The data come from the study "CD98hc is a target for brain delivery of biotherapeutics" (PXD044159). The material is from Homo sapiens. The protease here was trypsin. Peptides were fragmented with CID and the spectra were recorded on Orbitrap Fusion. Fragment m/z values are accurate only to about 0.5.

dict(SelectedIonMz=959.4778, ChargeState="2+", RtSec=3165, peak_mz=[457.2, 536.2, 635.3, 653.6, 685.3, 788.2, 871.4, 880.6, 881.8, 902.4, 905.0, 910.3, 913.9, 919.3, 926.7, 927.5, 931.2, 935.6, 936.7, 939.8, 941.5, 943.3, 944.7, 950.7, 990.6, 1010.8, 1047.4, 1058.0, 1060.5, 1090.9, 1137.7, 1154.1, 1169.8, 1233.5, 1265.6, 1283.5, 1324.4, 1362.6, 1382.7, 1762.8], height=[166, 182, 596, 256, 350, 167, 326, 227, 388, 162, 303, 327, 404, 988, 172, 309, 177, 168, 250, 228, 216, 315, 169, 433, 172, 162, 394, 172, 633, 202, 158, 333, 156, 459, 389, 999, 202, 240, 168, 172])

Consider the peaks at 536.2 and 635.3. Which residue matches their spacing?
Subtraction gives 99.1, which matches the residue mass of valine (V) (99.1).

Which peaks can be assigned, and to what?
{"y2": 536.2, "y3": 635.3, "y5": 910.3, "y6": 1047.4, "y8": 1233.5, "y9": 1362.6, "y11++": 788.2, "b2": 457.2, "b4": 685.3, "b6": 871.4, "b9": 1283.5, "b10": 1382.7, "b7-H2O": 990.6, "p-H2O++": 950.7}

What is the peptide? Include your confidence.
[+229.1629]-LNVEGEHC[+57.0215]DVC[+57.0215]K[+229.1629] 0.99